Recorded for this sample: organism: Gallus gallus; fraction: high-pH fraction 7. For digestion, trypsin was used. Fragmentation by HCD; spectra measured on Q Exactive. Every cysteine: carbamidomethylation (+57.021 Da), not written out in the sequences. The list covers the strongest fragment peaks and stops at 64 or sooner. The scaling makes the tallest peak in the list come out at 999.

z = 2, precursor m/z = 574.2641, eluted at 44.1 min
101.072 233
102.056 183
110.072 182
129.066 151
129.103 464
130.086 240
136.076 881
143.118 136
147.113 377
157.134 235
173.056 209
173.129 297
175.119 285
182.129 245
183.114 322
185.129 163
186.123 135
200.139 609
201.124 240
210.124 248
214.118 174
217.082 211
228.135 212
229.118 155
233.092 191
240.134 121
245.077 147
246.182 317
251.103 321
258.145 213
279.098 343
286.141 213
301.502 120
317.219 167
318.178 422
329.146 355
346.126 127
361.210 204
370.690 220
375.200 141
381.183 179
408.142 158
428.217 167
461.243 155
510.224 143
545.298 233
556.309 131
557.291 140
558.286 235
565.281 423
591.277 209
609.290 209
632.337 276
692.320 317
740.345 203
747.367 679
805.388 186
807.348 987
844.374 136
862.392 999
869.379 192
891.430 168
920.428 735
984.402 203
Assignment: DGLDN(+0.98)SNIGNK (confidence 98%)
PTMs: deamidation on N5
Theoretical neutral mass: 1146.5153 Da
Precursor mass error: -1.4 ppm
Intensity explained: 25%
Bond coverage: 6 of 10
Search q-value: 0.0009
Source protein: RNA binding motif protein 10 (RBM10, A0A1D5PQ66)
Organism: Gallus gallus
Peak labels:
101.072 233 unknown
102.056 183 unknown
110.072 182 unknown
129.066 151 unknown
129.103 464 y1-H2O
130.086 240 y1-NH3
136.076 881 unknown
143.118 136 unknown
147.113 377 y1
157.134 235 unknown
173.056 209 b2
173.129 297 unknown
175.119 285 unknown
182.129 245 unknown
183.114 322 unknown
185.129 163 unknown
186.123 135 unknown
200.139 609 unknown
201.124 240 unknown
210.124 248 unknown
214.118 174 unknown
217.082 211 unknown
228.135 212 unknown
229.118 155 unknown
233.092 191 unknown
240.134 121 unknown
245.077 147 unknown
246.182 317 unknown
251.103 321 unknown
258.145 213 a3
279.098 343 unknown
286.141 213 b3
301.502 120 unknown
317.219 167 unknown
318.178 422 y3
329.146 355 unknown
346.126 127 unknown
361.210 204 unknown
370.690 220 unknown
375.200 141 unknown
381.183 179 unknown
408.142 158 unknown
428.217 167 unknown
461.243 155 unknown
510.224 143 unknown
545.298 233 unknown
556.309 131 unknown
557.291 140 unknown
558.286 235 unknown
565.281 423 unknown
591.277 209 unknown
609.290 209 unknown
632.337 276 y6
692.320 317 unknown
740.345 203 unknown
747.367 679 y7
805.388 186 unknown
807.348 987 unknown
844.374 136 y8-H2O
862.392 999 y8
869.379 192 unknown
891.430 168 unknown
920.428 735 unknown
984.402 203 b10-NH3